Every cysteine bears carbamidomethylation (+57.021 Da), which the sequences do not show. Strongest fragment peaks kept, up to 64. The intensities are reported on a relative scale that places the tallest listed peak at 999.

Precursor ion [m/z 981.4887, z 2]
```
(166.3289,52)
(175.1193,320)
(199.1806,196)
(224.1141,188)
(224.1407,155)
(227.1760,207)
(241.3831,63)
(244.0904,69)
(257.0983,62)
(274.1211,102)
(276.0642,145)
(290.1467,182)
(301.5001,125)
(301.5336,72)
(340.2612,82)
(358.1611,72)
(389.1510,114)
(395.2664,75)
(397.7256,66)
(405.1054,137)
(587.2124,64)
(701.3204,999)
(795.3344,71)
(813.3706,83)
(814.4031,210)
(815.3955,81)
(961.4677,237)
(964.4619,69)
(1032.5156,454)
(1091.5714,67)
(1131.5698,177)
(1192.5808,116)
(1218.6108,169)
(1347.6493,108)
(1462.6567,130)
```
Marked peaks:
y1	175.1193
y2	290.1467
y6	701.3204
y7	814.4031
y8	961.4677
y9	1032.5156
y10	1131.5698
y11	1218.6108
y12	1347.6493
y13	1462.6567
b2	227.1760
b3	340.2612
b7-H2O	813.3706
a2	199.1806
internal QD	244.0904
internal IC	274.1211
internal CD	276.0642
internal ICD	389.1510
internal CDE	405.1054
Assignment: LIICDESVAFIPAQDDR (confident, 99%)
PTMs: only the fixed ones | Elemental formula: C85H136N22O29S | Monoisotopic mass: 1960.9564 Da | Share of listed intensity explained: 75% | Backbone bonds with an ion: 12 of 16 | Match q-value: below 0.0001 | Observed mass: 1960.963 Da | Order not shown by the fragments: P12-D15

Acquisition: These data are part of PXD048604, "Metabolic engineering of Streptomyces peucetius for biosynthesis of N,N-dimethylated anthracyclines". The biological material was derived from Streptomyces peucetius subsp. caesius. Protease: trypsin. Precursors were fragmented using HCD; instrument: Q Exactive HF.